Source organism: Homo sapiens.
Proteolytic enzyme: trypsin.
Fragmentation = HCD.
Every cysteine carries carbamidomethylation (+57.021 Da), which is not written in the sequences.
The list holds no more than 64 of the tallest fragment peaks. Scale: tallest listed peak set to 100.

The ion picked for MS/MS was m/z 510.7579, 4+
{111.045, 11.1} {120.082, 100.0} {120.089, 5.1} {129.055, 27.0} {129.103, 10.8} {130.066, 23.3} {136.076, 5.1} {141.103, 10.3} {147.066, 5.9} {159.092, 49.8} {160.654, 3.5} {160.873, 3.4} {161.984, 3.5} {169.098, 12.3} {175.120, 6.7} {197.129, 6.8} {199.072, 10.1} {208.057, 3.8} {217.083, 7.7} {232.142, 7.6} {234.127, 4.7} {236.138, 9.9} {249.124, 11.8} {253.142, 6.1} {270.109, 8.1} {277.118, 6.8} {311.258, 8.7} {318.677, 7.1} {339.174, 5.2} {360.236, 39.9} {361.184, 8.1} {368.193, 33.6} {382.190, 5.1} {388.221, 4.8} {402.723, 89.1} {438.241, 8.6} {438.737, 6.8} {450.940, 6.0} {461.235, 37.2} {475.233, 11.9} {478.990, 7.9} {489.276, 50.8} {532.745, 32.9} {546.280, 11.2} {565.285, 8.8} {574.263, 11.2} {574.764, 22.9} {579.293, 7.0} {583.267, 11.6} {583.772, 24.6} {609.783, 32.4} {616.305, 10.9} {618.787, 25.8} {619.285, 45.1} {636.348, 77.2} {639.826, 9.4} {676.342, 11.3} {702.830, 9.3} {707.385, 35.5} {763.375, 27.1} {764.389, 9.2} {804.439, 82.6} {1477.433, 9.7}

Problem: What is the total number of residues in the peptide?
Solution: The peptide is 17 residues long.

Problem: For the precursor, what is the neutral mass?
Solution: Take the m/z, subtract 1.00728, multiply what remains by 4, and you get 2039.002 Da.

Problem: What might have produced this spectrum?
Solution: SKRDEFWDTAPAFEGRK
Chance of being right: 99%

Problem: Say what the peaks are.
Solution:
360.236	y3
489.276	y4
636.348	y5
318.677	y5(2+)
707.385	y6
804.439	y7
402.723	y7(2+)
438.241	y8(2+)
546.280	y10(2+)
616.305	b5
763.375	b6
382.190	b6(2+)
475.233	b7(2+)
532.745	b8(2+)
583.267	b9(2+)
618.787	b10(2+)
702.830	b12(2+)
129.103	y1-H2O
236.138	y4-H2O(2+)
574.263	b9-H2O(2+)
609.783	b10-H2O(2+)
141.103	int. AP-CO
169.098	int. AP
199.072	int. DT-H2O
217.083	int. DT
249.124	int. EF-CO
277.118	int. EF
120.082	Imm-F
159.092	Imm-W

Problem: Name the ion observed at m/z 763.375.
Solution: The signal at m/z 763.375 corresponds to b6, namely the first 6 residues (SKRDEF), charge 1+.